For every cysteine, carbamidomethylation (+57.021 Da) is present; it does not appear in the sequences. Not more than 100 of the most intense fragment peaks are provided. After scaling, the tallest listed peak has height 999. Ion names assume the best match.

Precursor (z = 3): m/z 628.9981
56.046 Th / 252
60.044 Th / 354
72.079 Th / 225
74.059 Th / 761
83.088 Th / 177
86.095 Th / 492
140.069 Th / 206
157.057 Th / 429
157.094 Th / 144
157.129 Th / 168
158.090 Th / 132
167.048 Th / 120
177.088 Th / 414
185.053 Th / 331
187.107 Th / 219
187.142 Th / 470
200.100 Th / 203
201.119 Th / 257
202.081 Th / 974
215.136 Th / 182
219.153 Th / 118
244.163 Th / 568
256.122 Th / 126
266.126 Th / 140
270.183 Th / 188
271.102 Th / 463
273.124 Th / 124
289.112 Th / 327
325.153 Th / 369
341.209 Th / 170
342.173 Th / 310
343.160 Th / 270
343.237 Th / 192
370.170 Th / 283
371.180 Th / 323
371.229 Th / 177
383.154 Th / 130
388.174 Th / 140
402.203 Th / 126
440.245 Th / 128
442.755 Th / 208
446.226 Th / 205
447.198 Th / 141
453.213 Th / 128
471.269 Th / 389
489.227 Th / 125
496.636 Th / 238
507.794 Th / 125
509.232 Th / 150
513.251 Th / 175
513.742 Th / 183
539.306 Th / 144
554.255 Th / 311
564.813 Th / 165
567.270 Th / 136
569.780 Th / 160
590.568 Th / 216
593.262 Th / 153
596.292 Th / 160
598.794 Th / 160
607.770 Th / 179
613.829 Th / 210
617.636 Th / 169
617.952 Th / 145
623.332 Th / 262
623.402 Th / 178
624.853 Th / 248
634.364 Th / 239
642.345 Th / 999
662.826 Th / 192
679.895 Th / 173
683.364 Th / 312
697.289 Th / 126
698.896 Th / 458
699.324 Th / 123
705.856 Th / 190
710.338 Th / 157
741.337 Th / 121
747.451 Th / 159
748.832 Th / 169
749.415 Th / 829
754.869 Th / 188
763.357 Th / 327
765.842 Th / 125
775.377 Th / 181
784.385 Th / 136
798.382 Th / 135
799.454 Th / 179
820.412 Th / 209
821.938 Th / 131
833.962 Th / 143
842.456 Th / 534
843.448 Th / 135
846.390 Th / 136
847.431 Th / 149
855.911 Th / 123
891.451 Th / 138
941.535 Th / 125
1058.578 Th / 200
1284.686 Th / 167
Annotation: y_6 at 634.364; y_7 at 747.451; y_8 2+ at 442.755; y_9 at 941.535; y_9 2+ at 471.269; y_12 2+ at 613.829; y_13 2+ at 642.345; y_14 2+ at 698.896; y_15 2+ at 749.415; y_17 2+ at 842.456; b_2 at 202.081; b_3 at 289.112; b_5 at 489.227; b_12 2+ at 569.780; y_1-NH3 at 158.090; y_17-NH3 2+ at 833.962; b_2-NH3 at 185.053; b_3-H2O at 271.102; b_4-H2O at 370.170; b_18-NH3 2+ at 847.431; a_1 at 60.044; precursor-NH3 3+ at 623.332; int IGV at 270.183; int GVAD at 343.160; int VTIG at 371.229; imm V at 72.079; imm T at 74.059; imm L/I at 86.095
Matches:
#1 SNSVTIGVADGHIGFVVGR (prob. 0.90)
Formula: C82H133N25O26
Explained intensity: 42%
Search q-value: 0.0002
From protein: RNA-binding protein Nova-1 (L484_007994, W9QT90)
Protein positions: 268-286
Order taken from the database: S1-N2, V8-D10, G14-R19

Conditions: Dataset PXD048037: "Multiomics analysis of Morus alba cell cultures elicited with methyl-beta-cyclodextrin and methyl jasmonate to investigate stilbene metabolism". The material is from Morus alba. Experimental condition: material: suspension culture cells; extract: total protein, phenol extraction, tryptic digest. Proteolysis: trypsin. The peptide ions were fragmented by CID; the mass spectrometer was 6550 iFunnel Q-TOF LC/MS.